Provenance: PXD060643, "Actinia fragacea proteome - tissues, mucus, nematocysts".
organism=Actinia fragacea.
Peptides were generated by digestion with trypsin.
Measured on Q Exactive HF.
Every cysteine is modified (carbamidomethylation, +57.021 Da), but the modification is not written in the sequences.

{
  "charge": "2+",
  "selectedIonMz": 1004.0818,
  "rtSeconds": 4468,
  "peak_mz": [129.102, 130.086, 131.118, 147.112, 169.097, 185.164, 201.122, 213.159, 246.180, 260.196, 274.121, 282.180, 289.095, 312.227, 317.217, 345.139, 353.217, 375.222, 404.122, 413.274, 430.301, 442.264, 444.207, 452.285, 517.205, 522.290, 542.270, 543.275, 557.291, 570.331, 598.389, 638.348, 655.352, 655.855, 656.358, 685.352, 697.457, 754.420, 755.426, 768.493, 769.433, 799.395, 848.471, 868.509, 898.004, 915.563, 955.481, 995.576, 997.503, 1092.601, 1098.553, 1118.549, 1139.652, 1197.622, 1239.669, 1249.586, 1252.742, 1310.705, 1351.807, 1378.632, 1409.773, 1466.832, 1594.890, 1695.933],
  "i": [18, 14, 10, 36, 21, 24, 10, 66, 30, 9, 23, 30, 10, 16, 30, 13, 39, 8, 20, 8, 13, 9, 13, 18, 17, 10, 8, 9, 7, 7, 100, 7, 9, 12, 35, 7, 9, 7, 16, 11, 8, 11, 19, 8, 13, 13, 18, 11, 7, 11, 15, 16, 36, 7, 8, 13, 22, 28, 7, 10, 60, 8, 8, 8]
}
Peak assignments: y1 +K 147.112 | y2 +V 246.180 | y3 +A 317.217 | y4 +L 430.301 | y6 +PA 598.389 | y7 +V 697.457 | y8 +A 768.493 | y9 +F 915.563 | y11 +HS 1139.652 | y11^2+ 570.331 | y12 +L 1252.742 | y13 +V 1351.807 | y14 +D 1466.832 | y15^2+ +A 769.433 | y16 +G 1594.890 | y17 +T 1695.933 | y17^2+ 848.471 | y18^2+ +V 898.004 | b2 +VL 213.159 | b3 +V 312.227 | b4 +T 413.274 | b7 +GAD 656.358 | b8 +V 755.426 | b9 +L 868.509 | b11 +HS 1092.601 | b12 +F 1239.669 | b13 +A 1310.705 | b13^2+ 655.855 | b14 +V 1409.773 | y1-H2O 129.102 | y1-NH3 130.086 | b5-H2O 452.285 | b7-H2O 638.348 | a2 185.164 | precursor-NH3^2+ 995.576 | internal-PA 169.097 | internal-VT 201.122 | internal-PAL 282.180 | internal-TGAD 345.139 | internal-PALA 353.217
Top candidate: VLVTGADVLHSFAVPALAVK
Confidence: 99%
Alternatives: none
Precursor error: -3.7 ppm; Share of listed intensity explained: 76%; Bonds covered: 16 of 19; Observed mass: 2006.149 Da; Residues the ladder does not order: V1-L2, H10-S11, P15-A16
Probable second peptide in the scan: ICQDLEMYGVNYFDIK (2+), giving y2 260.196 | b2 274.121 | y3 375.222 | b4 517.205 | y4 522.290 | y5 685.352 | y6 799.395 | y8 955.481 | y9 1118.549 | y10 1249.586 | y11 1378.632